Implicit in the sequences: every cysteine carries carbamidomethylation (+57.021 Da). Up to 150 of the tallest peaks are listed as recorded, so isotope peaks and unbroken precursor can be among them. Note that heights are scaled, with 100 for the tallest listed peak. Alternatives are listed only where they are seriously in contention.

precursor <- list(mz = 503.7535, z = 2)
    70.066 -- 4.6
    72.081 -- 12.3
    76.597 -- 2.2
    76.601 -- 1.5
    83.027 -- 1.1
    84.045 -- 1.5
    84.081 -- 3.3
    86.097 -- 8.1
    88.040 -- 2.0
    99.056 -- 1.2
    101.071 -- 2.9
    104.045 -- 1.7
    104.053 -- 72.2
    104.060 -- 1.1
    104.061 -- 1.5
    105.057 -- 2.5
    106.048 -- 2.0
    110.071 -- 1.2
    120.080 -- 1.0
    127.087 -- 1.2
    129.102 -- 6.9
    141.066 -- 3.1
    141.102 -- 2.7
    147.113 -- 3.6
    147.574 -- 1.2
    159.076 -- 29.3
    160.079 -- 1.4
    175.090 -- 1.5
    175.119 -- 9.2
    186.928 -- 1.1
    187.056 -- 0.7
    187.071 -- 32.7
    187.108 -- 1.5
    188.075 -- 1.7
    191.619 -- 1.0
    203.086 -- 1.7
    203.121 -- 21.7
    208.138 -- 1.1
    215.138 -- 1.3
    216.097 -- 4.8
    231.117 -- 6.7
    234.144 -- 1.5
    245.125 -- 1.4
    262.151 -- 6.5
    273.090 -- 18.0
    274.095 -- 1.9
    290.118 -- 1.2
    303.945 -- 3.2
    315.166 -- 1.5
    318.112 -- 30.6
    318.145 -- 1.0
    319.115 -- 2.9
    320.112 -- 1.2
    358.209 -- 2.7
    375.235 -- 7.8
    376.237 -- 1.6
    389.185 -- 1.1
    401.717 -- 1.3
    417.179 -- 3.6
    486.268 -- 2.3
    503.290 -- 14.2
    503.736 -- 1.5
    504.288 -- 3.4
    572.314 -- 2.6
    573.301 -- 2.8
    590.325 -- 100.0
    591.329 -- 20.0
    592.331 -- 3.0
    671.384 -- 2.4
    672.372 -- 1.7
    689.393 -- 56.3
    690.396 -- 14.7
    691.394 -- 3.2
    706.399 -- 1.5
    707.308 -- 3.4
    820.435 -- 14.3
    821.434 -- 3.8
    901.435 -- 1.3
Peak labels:
175.119 → y1
262.151 → y2
375.235 → y3
590.325 → y5
689.393 → y6
820.435 → y7
187.071 → b2
318.112 → b3
417.179 → b4
245.125 → y2-17
358.209 → y3-17
486.268 → y4-17
572.314 → y5-18
573.301 → y5-17
671.384 → y6-18
672.372 → y6-17
401.717 → y7-18^2
88.040 → a1
159.076 → a2
290.118 → a3
389.185 → a4
175.090 → internal-AM-28
187.108 → internal-VS
203.086 → internal-AM
203.121 → internal-MV-28
216.097 → internal-SQ
231.117 → internal-MV
315.166 → internal-VSQ
72.081 → Imm-V
84.045 → Imm-Q-17
86.097 → Imm-L/I
101.071 → Imm-Q
104.053 → Imm-M
105.057 → Imm-M+i
160.079 → a2+i
188.075 → b2+i
319.115 → b3+i
376.237 → y3+i
591.329 → y5+i
592.331 → y5+2i
690.396 → y6+i
691.394 → y6+2i
821.434 → y7+i
Ranked matches: {"DAMVSQLSR": 0.99}
Modified residues: none | Precursor mass error: +1.1 ppm | Explained intensity: 84% | Cleavages seen: 6 of 8 | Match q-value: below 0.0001 | From protein: Myosin-4 (Myh4, Q5SX39) | Position in protein: 1299-1307 | Species: Mus musculus

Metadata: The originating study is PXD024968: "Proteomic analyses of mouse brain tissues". The sample under study is from Mus musculus. Peptides were generated by digestion with trypsin. For these measurements the instrument was Q Exactive HF and fragmentation was done by HCD.